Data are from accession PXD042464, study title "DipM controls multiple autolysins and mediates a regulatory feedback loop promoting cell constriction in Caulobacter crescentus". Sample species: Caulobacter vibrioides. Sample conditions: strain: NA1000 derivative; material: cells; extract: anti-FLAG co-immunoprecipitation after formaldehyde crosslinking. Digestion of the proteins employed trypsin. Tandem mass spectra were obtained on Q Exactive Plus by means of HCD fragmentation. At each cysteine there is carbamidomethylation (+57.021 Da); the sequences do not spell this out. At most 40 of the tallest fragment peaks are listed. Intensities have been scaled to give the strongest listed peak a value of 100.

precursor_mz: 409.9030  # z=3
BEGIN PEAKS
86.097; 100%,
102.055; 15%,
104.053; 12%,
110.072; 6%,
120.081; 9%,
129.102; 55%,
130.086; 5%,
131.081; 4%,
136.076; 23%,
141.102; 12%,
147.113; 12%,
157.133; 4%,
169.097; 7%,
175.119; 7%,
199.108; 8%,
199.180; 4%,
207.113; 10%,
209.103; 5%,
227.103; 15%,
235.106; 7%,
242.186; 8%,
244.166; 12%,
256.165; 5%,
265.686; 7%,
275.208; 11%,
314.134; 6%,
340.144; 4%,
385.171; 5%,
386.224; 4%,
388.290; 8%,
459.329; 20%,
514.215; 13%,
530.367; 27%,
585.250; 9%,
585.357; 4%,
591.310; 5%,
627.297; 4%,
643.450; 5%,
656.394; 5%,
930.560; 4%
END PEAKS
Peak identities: 86.097 is imm(L/I); 102.055 is imm(E); 129.102 is y1-H2O+; 130.086 is y1-NH3+; 141.102 is a2+; 147.113 is y1+; 169.097 is b2+; 199.108 is int PE-CO; 227.103 is int PE; 242.186 is int LK; 256.165 is int IAA; 265.686 is y5++; 275.208 is y2+; 314.134 is int PES; 385.171 is b4+; 386.224 is y11+++; 388.290 is y3+; 459.329 is y4+; 514.215 is int PESAE; 530.367 is y5+; 585.250 is b6+; 627.297 is int PESAEI; 643.450 is y6+; 930.560 is y9+
Peptide matches: {"APESAEIAALKK": "secure"}
Mods: none | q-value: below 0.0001 | Neutral mass: 1226.687 Da | Stretches of unproven order: A5-E6